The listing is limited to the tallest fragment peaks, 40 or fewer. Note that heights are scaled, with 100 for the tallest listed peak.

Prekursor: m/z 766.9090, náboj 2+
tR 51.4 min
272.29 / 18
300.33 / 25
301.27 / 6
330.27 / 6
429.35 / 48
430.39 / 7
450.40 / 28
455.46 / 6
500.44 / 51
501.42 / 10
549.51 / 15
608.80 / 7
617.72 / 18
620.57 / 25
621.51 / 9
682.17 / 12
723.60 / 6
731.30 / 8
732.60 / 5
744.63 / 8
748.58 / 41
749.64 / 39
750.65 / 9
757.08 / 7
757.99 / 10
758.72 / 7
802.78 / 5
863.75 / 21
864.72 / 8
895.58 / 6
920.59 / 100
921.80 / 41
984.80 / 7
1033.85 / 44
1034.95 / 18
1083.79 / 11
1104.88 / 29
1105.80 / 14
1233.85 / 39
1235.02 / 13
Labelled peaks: 450.40 [y4] | 549.51 [y5 +V] | 620.57 [y6 +A] | 748.58 [y7 +K] | 863.75 [y8 +D] | 920.59 [y9 +G] | 1033.85 [y10 +L] | 1104.88 [y11 +A] | 1233.85 [y12 +E] | 617.72 [y12²⁺] | 682.17 [y13²⁺ +E] | 300.33 [b2 +[Carbamidomethyl]-IE] | 429.35 [b3 +E] | 500.44 [b4 +A] | 984.80 [b9] | 1083.79 [b10 +V] | 895.58 [b8-H2O] | 272.29 [a2] | 757.99 [p-H2O²⁺] | 430.39 [b3 iso1] | 501.42 [b4 iso1] | 621.51 [y6 iso1] | 864.72 [y8 iso1] | 1034.95 [y10 iso1] | 1105.80 [y11 iso1] | 1235.02 [y12 iso1]
Best hit: [Carbamidomethyl]-IEEALGDKAVFAGR
Estimated probability: 85%
Chemical formula: C67H109N19O22; Protein: Beta-enolase (Eno3, P21550); Protein positions: 413-426; Organism: Mus musculus; Measured neutral mass: 1531.803 Da; Residues whose order the peaks leave open: F11-R14

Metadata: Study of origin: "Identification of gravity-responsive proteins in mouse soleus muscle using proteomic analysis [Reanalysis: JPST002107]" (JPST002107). Organism: Mus musculus. The sample: strain: C57BL/6J; material: soleus muscle; treatment: spaceflight. Proteolytic enzyme: trypsin. Spectra were acquired on LTQ Orbitrap Elite. Low-resolution MS/MS; allow 0.5 m/z on fragment masses.